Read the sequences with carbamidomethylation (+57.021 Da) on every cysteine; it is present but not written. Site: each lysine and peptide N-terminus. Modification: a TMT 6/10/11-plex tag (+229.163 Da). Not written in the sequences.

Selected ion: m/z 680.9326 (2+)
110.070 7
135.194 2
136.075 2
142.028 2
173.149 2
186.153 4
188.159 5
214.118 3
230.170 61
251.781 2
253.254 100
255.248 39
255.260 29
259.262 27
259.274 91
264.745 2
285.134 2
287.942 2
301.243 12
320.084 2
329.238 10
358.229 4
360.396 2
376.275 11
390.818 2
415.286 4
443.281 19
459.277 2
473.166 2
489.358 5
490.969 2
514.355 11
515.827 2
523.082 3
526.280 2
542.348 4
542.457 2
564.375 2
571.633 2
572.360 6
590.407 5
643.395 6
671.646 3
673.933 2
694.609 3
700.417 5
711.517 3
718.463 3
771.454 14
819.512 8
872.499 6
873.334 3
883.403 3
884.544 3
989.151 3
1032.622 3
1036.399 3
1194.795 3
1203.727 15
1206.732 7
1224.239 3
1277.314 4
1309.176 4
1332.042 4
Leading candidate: QTLQALTK
Reliability: highly likely
Other contenders: none
Error: +1.1 ppm
Explained intensity: 21%
Source protein: DNA-repair protein XRCC4 (MGAL_10B091545, A0A8B6EY82)
Residues: 66-73
Organism: Mytilus galloprovincialis
Measured neutral mass: 1359.851 Da
Order not shown by the fragments: none
Peak labels:
mz,ion
230.170,whole tag
358.229,b1
376.275,y1
443.281,y6-NH3^2
459.277,b2
572.360,b3
590.407,y3
700.417,b4
771.454,b5
884.544,b6

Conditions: Organism: Mytilus galloprovincialis. Experimental condition: run type: fraction series; material: hemocytes; tmt mix: 5 control and 5 Vibrio splendidus infected pools; fraction: high pH fraction 7. Digestion: trypsin. Run on LTQ Orbitrap Elite.